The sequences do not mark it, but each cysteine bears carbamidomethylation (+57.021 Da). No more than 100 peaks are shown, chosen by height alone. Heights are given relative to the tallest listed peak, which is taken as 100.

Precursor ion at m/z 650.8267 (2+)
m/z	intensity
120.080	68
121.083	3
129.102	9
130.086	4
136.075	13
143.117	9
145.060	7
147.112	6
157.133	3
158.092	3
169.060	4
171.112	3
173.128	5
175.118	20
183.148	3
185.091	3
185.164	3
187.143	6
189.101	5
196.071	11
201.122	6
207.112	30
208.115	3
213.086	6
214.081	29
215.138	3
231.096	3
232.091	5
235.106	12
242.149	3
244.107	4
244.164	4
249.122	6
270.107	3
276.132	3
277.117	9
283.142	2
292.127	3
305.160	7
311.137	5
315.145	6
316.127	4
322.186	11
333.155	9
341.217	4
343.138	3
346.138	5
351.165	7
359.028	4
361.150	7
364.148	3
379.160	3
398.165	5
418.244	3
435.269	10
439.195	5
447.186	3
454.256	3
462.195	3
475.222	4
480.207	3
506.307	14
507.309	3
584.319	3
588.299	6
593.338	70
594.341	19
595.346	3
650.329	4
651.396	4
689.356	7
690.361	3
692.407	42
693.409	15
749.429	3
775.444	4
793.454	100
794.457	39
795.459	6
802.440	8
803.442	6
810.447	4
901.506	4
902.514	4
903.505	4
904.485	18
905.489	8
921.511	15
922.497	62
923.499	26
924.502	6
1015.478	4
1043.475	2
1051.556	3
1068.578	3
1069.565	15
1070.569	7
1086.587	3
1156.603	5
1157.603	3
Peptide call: GSSFQ[+0.9840]TVSALFR
ID confidence: very high
Mods: deamidation on Q5
Molecular formula: C58H89N15O19
Monoisotopic mass: 1299.6459 Da
Error: -5.4 ppm
Intensity explained: 75%
Cleavages seen: 10 of 11
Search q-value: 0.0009
Measured neutral mass: 1299.639 Da
Annotated peaks: 120.080 is imm F; 121.083 is imm F isotope; 145.060 is b2; 158.092 is y1-NH3; 173.128 is internal-TV-CO; 175.118 is y1; 201.122 is internal-TV; 207.112 is internal-SF-CO; 208.115 is internal-SF-CO isotope; 213.086 is internal-Q[+0.9840]T-H2O; 214.081 is b3-H2O; 231.096 is internal-Q[+0.9840]T; 232.091 is b3; 235.106 is internal-SF; 249.122 is internal-FQ[+0.9840]-CO; 277.117 is internal-FQ[+0.9840]; 305.160 is y2-NH3; 322.186 is y2; 346.138 is internal-SFQ[+0.9840]-H2O; 351.165 is a4; 361.150 is b4-H2O; 364.148 is internal-SFQ[+0.9840]; 379.160 is b4; 418.244 is y3-NH3; 435.269 is y3; 506.307 is y4; 507.309 is y4 isotope; 593.338 is y5; 594.341 is y5 isotope; 595.346 is y5 2nd isotope; 692.407 is y6; 693.409 is y6 isotope; 775.444 is y7-H2O; 793.454 is y7; 794.457 is y7 isotope; 795.459 is y7 2nd isotope; 904.485 is y8-H2O; 905.489 is y8-H2O isotope; 922.497 is y8; 923.499 is y8 isotope; 924.502 is y8 2nd isotope; 1051.556 is y9-H2O; 1069.565 is y9; 1070.569 is y9 isotope; 1156.603 is y10; 1157.603 is y10 isotope

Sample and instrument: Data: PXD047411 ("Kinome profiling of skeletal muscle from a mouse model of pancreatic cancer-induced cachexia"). The specimen is from Mus musculus. Recorded for this sample: strain: C57BL/6J; material: quadriceps muscle; extract: multiplexed kinase inhibitor bead enrichment. Proteolytic enzyme: trypsin. Peptides were fragmented with HCD and the spectra were recorded on Q Exactive HF.